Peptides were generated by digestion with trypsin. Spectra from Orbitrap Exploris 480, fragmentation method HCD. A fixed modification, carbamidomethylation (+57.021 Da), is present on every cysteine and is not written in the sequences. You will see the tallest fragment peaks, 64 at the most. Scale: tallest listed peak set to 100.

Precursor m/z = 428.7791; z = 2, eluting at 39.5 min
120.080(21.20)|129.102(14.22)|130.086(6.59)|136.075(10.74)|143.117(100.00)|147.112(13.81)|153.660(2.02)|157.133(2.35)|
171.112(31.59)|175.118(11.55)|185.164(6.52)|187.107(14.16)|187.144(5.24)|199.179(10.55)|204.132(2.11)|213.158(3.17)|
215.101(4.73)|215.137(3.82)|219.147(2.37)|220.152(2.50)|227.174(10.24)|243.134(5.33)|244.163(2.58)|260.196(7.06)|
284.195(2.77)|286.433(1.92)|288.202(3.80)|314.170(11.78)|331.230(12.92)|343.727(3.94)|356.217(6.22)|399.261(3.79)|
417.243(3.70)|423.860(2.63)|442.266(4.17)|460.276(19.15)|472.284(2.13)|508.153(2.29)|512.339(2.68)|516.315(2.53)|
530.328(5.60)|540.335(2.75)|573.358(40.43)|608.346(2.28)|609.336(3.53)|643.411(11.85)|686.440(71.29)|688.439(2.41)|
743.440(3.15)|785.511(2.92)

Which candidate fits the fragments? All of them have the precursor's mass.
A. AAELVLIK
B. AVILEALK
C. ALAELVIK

B, that is, AVILEALK. Matched b and y ions: 3 for A, 10 for B and 3 for C.

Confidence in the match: confident
What each peak is: 147.11 is y1 | 260.20 is y2 | 331.23 is y3 | 460.28 is y4 | 573.36 is y5 | 686.44 is y6 | 343.73 is y6^2+ | 785.51 is y7 | 171.11 is b2 | 284.20 is b3 | 129.10 is y1-H2O | 130.09 is y1-NH3 | 442.27 is y4-H2O | 143.12 is a2 | 185.16 is int(VI-CO) | 199.18 is int(IL-CO) | 213.16 is int(VI) | 215.14 is int(LE-CO) | 227.17 is int(IL) | 243.13 is int(LE) | 314.17 is int(LEA) | 356.22 is int(ILE)